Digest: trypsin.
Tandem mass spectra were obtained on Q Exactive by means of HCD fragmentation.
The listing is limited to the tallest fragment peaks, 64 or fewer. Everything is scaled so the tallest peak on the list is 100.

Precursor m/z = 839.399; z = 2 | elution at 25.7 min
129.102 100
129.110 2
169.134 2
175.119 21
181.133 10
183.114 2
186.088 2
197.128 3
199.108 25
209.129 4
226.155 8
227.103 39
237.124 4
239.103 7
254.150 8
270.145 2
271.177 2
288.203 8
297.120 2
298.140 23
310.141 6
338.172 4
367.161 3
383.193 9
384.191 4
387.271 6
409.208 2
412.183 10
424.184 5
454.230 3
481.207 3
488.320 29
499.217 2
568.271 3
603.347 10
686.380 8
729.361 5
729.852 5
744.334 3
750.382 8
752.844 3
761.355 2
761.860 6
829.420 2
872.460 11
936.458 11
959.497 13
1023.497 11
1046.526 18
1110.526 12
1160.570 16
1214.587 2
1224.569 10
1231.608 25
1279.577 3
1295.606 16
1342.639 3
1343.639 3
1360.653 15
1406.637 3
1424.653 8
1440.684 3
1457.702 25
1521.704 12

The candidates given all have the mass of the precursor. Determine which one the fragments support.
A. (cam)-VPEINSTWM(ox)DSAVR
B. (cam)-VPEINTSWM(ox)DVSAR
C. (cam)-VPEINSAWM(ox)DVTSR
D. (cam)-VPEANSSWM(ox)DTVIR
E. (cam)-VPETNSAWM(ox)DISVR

Answer: D
The b and y ions that match come to 7 for A, 7 for B, 7 for C, 18 for D and 7 for E.

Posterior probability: 85%
Labelled peaks: 129.102 is a1 | 175.119 is y1 | 186.088 is internal AN | 199.108 is internal PE-28 | 226.155 is a2 | 227.103 is internal PE | 254.150 is b2 | 271.177 is y2-17 | 288.203 is y2 | 298.140 is internal PEA | 383.193 is b3 | 387.271 is y3 | 412.183 is internal PEAN | 454.230 is b4 | 488.320 is y4 | 499.217 is internal PEANS | 568.271 is b5 | 603.347 is y5 | 686.380 is y6-64 | 750.382 is y6 | 752.844 is y13-17(2+) | 761.355 is y13(2+) | 872.460 is y7-64 | 936.458 is y7 | 959.497 is y8-64 | 1023.497 is y8 | 1046.526 is y9-64 | 1110.526 is y9 | 1160.570 is y10-64 | 1224.569 is y10 | 1231.608 is y11-64 | 1295.606 is y11 | 1360.653 is y12-64 | 1406.637 is y12-18 | 1424.653 is y12 | 1457.702 is y13-64 | 1521.704 is y13